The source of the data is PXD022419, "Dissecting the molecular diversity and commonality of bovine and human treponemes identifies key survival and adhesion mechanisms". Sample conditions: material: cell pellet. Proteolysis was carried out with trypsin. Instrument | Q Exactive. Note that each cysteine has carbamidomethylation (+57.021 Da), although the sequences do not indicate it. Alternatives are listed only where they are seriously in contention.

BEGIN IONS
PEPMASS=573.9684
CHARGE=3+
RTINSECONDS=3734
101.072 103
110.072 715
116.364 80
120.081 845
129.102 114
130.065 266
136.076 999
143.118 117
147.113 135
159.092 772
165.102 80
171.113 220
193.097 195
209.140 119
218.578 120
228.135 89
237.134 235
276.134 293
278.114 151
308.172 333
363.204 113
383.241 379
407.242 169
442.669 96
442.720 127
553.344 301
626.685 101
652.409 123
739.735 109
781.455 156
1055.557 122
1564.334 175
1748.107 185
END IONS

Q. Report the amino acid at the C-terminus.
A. Lysine [K].

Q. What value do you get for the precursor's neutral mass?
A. Computed: 1718.883 Da. Method: (m/z − 1.00728) × 3.

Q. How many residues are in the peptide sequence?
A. Length: 15 residues.

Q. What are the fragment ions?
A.
mz,ion
147.113,y1
383.241,y3
553.344,y5
652.409,y6
781.455,y7
171.113,b2
228.135,b3
129.102,y1-H2O
143.118,a2
209.140,internal HV-CO
237.134,internal HV
276.134,internal FQ
278.114,internal GGY
308.172,internal GLH
407.242,internal VGLH
101.072,immonium Q
110.072,immonium H
120.081,immonium F
136.076,immonium Y
159.092,immonium W

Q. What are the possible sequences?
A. LGGYFQSWEVGLHVK
Conf.: high

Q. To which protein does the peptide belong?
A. Protein QmcA (HMPREF9195_01783, A0AA87TEC0, Treponema medium), residues 33 to 47.